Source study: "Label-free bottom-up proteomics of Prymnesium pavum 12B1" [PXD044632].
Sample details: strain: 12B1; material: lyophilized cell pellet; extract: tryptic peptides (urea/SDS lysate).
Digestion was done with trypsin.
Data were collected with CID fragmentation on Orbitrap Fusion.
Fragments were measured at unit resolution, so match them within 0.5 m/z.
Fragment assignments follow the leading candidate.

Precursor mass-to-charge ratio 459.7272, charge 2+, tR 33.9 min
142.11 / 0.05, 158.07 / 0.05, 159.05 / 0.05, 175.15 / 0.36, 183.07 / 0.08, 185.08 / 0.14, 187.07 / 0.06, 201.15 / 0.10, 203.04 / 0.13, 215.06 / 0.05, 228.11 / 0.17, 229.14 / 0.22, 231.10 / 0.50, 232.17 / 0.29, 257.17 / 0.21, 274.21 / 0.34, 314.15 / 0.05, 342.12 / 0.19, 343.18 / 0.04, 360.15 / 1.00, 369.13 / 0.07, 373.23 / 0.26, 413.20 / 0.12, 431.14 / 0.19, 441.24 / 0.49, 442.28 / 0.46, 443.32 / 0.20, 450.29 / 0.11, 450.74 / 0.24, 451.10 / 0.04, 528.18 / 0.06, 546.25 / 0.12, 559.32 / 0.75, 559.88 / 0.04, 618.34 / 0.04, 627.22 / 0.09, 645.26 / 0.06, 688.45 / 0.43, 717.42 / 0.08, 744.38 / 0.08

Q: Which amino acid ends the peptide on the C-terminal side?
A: Arginine (R)

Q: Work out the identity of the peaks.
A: y1+ 175.15 | y2+ 274.21 | y3+ 373.23 | y5+ 559.32 | y6+ 688.45 | b2+ 231.10 | b3+ 360.15 | b5+ 546.25 | b6+ 645.26 | b7+ 744.38 | y1-NH3+ 158.07 | y2-NH3+ 257.17 | b3-H2O+ 342.12 | b4-H2O+ 441.24 | b5-H2O+ 528.18 | b6-H2O+ 627.22 | a2+ 203.04 | precursor-H2O++ 450.74

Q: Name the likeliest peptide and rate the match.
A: DDEVSVVR
P(correct): 99%

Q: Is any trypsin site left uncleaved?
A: Zero missed sites.

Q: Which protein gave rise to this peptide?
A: KOW domain-containing protein (AB1Y20_018822, A0AB34JSG5), residues 52 to 59.

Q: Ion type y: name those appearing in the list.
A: y1, y2, y3, y5 and y6.

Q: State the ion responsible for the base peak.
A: The peak at m/z 360.15 is the ion b3+, which here means the first 3 residues (DDE), charge 1+.